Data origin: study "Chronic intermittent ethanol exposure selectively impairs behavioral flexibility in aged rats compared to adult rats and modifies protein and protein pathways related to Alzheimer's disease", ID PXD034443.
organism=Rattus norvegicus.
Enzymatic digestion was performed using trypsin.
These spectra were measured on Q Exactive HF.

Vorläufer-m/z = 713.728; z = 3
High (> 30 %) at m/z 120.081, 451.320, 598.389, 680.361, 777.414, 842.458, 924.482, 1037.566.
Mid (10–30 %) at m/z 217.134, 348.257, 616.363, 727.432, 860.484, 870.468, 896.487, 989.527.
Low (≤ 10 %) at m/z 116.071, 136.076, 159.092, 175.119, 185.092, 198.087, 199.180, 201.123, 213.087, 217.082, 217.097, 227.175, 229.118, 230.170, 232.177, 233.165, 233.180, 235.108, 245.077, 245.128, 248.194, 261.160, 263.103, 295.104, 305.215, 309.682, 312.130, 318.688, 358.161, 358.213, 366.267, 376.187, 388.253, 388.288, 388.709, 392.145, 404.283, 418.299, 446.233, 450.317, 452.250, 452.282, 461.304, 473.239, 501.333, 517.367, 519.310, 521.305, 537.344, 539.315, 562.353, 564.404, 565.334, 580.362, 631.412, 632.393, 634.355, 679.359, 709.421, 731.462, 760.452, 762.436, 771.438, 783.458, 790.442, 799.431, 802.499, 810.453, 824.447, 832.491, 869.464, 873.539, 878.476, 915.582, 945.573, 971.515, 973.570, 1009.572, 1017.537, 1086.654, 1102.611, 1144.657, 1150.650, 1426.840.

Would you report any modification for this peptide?
Yep: a TMTpro tag on the N-terminus, oxidation on M1 and a TMTpro tag on K12.

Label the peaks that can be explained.
m/z 451.320: y1
m/z 598.389: y2
m/z 727.432: y3
m/z 842.458: y4
m/z 989.527: y5
m/z 1102.611: y6
m/z 452.250: b1
m/z 565.334: b2
m/z 680.361: b3
m/z 777.414: b4
m/z 924.482: b5
m/z 1037.566: b6
m/z 1150.650: b7
m/z 709.421: y3-H2O
m/z 824.447: y4-H2O
m/z 971.515: y5-H2O
m/z 501.333: b2-CH4SO
m/z 616.363: b3-CH4SO
m/z 860.484: b5-CH4SO
m/z 973.570: b6-CH4SO
m/z 1086.654: b7-CH4SO
m/z 537.344: a2
m/z 896.487: a5
m/z 1009.572: a6
m/z 185.092: DP-CO internal
m/z 199.180: LL-CO internal
m/z 201.123: LD-CO internal
m/z 213.087: DP internal
m/z 217.082: DE-CO internal
m/z 217.134: PF-CO internal
m/z 227.175: LL internal
m/z 229.118: LD internal
m/z 233.165: FL-CO internal
m/z 235.108: FD-CO internal
m/z 245.077: DE internal
m/z 245.128: PF internal
m/z 261.160: FL internal
m/z 263.103: FD internal
m/z 358.213: PFL internal
m/z 376.187: LFD internal
m/z 392.145: FDE internal
m/z 473.239: LDPF internal
m/z 120.081: imm(F)
m/z 305.215: cleaved tag

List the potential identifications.
[TMTpro]-M[Oxidation]LDPFLLFDEFK[TMTpro]
P(correct): 0.99

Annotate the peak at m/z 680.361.
What appears at m/z 680.361 is b3, namely the first 3 residues (MLD), charge 1+.

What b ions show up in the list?
b1, b2, b3, b4, b5, b6 and b7.

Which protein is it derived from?
Pirin (Pir, Q5M827), residues 35 to 46; number of other genes with the same peptide: 1.

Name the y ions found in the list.
y1, y2, y3, y4, y5 and y6.